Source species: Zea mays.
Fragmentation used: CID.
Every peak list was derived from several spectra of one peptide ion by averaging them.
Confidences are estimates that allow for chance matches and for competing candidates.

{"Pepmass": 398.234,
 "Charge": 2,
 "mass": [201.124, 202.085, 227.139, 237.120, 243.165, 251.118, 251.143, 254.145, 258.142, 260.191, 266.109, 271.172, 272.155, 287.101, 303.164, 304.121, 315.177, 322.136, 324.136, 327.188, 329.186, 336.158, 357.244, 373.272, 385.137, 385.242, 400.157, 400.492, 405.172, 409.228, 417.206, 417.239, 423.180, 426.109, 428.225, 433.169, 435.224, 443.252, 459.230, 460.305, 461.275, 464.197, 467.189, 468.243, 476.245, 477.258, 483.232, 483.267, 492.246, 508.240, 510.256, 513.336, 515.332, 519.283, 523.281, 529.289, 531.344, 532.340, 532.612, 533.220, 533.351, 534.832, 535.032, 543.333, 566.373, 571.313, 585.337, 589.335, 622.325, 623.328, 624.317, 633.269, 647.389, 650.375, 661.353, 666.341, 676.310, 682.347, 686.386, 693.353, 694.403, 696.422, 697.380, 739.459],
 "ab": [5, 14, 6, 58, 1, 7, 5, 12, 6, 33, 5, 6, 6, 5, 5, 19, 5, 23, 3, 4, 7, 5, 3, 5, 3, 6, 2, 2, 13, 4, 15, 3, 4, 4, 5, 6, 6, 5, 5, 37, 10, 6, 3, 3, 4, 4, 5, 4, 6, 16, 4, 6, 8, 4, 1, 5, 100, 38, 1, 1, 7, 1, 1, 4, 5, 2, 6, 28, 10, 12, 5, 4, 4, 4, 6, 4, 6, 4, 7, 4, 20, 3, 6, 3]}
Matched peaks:
* 260.191 = y2 +LK
* 373.272 = y3 +I
* 460.305 = y4 +S
* 531.344 = y5 +A
* 694.403 = y6 +Y
* 336.158 = b3 +TYA
* 423.180 = b4 +S
* 243.165 = y2-NH3
* 513.336 = y5-H2O
* 405.172 = b4-H2O
* 237.120 = a2
* 254.145 = int. ASI-H2O
* 272.155 = int. ASI
* 304.121 = int. YAS-H2O
* 322.136 = int. YAS
* 385.242 = int. ASIL
* 435.224 = int. YASI
* 532.340 = y5 13C
* 533.351 = y5 13C2
Ranking:
#1 TYASILK (99%)
Chemical formula: C37H62N8O11
Explained intensity: 53%
Order not fixed by the main ion series: L6-K7